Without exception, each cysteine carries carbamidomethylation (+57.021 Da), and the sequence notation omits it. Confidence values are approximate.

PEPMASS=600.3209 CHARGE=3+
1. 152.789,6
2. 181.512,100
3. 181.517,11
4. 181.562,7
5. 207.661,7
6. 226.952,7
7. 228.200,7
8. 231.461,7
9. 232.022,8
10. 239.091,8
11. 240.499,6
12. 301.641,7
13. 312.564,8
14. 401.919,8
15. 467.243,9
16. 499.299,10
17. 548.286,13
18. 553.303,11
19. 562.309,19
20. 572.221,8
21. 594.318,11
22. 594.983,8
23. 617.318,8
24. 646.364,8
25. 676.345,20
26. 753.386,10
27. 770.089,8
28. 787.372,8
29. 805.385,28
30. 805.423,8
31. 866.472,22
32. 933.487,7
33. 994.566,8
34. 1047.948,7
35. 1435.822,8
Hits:
* (-17.03)-QAALRETLKEQMLER (0.90)
Elemental formula: C76H131N23O25S | Bonds covered: 5 of 14 | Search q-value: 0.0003 | Species: Chlamydomonas reinhardtii | Measured neutral mass: 1797.941 Da | Residues the ladder does not order: Q1-T7, M12-R15
Annotated peaks:
y7++	467.243
y4+	548.286
b10-H2O++	553.303
b10++	562.309
precursor-H2O+++	594.318
y5+	676.345
b7+	753.386
y6-H2O+	787.372
y6+	805.385
b8+	866.472
y7+	933.487
b9+	994.566

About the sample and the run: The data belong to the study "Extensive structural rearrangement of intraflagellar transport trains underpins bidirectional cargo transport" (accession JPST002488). Organism(s): Chlamydomonas reinhardtii. Sample conditions: strain: CC-4422 (dhc1b-3, mt+); genotype: dhc1b-3 temperature-sensitive dynein-2 heavy chain mutant; material: cilia; treatment: 34 °C for 10 hours, in situ DSSO cross-linking; medium: Tris-acetate-phosphate (TAP); extract: DSSO cross-linked peptides, size exclusion chromatography fraction; fraction: SEC B12. The sample was digested using trypsin. Data were collected on Orbitrap Eclipse.